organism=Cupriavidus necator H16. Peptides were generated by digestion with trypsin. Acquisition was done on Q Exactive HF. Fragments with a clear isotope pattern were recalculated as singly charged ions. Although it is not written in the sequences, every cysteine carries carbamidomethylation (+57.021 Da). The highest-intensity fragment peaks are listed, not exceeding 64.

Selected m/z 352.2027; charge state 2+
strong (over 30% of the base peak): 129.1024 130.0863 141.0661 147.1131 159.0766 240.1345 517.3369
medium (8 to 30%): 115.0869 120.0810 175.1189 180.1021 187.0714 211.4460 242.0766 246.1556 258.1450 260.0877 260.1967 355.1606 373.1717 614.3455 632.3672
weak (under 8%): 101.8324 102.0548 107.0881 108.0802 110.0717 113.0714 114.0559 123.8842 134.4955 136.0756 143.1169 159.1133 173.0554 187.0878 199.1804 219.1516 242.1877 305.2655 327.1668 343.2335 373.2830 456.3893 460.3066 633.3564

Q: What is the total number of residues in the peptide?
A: 7 residues long.

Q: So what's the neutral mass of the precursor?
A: It comes to 702.391 Da, via (m/z − 1.00728) × 2.

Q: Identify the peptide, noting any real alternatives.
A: ADGSLIK, 0.99

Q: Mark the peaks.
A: 129.1024: y1-H2O, 130.0863: y1-NH3, 147.1131: y1, 159.0766: a2, 187.0714: b2, 240.1345: GSL-H2O internal, 242.0766: DGS-H2O internal, 242.1877: y2-H2O, 258.1450: GSL internal, 260.0877: DGS internal, 260.1967: y2, 373.1717: DGSL internal, 373.2830: y3, 460.3066: y4, 517.3369: y5, 614.3455: y6-H2O, 632.3672: y6

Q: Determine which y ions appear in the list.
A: y1, y2, y3, y4, y5 and y6.

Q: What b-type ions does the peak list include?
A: b2.

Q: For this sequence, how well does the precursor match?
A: The theoretical m/z is 352.2029, which gives an error of -0.5 ppm.